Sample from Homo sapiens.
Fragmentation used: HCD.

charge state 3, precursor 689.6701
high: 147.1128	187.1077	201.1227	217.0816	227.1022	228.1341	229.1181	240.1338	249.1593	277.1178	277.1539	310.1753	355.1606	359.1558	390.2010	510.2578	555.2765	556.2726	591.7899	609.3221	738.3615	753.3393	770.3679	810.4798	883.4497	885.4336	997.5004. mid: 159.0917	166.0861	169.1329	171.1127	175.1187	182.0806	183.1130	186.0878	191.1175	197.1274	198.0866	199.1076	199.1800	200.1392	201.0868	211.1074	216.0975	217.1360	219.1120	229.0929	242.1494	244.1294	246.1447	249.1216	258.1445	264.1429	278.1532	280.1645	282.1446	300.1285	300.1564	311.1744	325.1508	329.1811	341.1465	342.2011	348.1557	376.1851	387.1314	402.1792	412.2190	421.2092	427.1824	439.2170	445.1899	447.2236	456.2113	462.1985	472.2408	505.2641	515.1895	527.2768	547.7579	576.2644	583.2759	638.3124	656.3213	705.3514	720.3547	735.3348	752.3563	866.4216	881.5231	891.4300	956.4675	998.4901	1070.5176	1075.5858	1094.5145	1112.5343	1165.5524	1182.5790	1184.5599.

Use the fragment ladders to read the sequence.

Taking the precursor at m/z 689.6701 with its charge of 3+, we get a neutral mass of 2065.988 Da.

Series: y; read from: C-terminus; start: water plus a proton (19.018):
y1 182.0806: +163.0628 = Y
y2 310.1753: +128.0947 = K
y3 439.2170: +129.0417 = E
y4 510.2578: +71.0408 = A
y5 609.3221: +99.0643 = V
y6 738.3615: +129.0394 = E
y7 885.4336: +147.0721 = F
y8 956.4675: +71.0339 = A
y9 1070.5176: +114.0501 = N
y10 1184.5599: +114.0423 = N
Difference between MH+ and the last y ion: 882.44 = a stretch of undetermined residues

b series, read from the N-terminus, starting from a proton (1.007):
b2 244.1294: +243.1221 = perhaps D + K, or R + S (order unknown)
b3 359.1558: +115.0264 = D
b4 456.2113: +97.0555 = P
b5 555.2765: +99.0652 = V
b6 656.3213: +101.0448 = T
b7 770.3679: +114.0466 = N
b8 883.4497: +113.0818 = L/I
b9 997.5004: +114.0507 = N
b11 1182.5790: +185.0786 = perhaps A + N, or G + Q (order unknown)

That gives <gap 243.1221>DPVTNLNNAFEVAEKY; these steps do not settle the rest. L = Leu or Ile.

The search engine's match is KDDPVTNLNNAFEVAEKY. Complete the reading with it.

KD accounts for the 243.1221 gap (calc. 243.122).
The peptide's calculated mass is 2065.996 Da.

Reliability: 0.99
Explained peaks: 182.0806 y1; 310.1753 y2; 439.2170 y3; 510.2578 y4; 609.3221 y5; 738.3615 y6; 885.4336 y7; 956.4675 y8; 1070.5176 y9; 1184.5599 y10; 244.1294 b2; 359.1558 b3; 456.2113 b4; 555.2765 b5; 656.3213 b6; 770.3679 b7; 883.4497 b8; 997.5004 b9; 556.2726 b10++; 1182.5790 b11; 591.7899 b11++; 421.2092 y3-H2O; 211.1074 y3-H2O++; 720.3547 y6-H2O; 227.1022 b2-NH3; 341.1465 b3-H2O; 638.3124 b6-H2O; 752.3563 b7-H2O; 753.3393 b7-NH3; 866.4216 b8-NH3; 1094.5145 b10-NH3; 547.7579 b10-NH3++; 1165.5524 b11-NH3; 583.2759 b11-NH3++; 169.1329 internal PV-CO; 171.1127 internal VA; 183.1130 internal VT-H2O; 186.0878 internal NA; 191.1175 internal AF-CO; 197.1274 internal PV; 198.0866 internal TN-H2O; 200.1392 internal NL-CO; 201.0868 internal AE; 201.1227 internal VT; 216.0975 internal TN; 219.1120 internal AF; 228.1341 internal NL; 229.0929 internal NN; 229.1181 internal EV; 240.1338 internal EK-H2O; 249.1216 internal FE-CO; 258.1445 internal EK; 277.1178 internal FE; 282.1446 internal EVA-H2O; 300.1285 internal NNA; 300.1564 internal EVA; 329.1811 internal TNL; 348.1557 internal AFE; 376.1851 internal FEV; 412.2190 internal PVTN; 427.1824 internal DDPV; 447.2236 internal AFEV; 462.1985 internal NAFE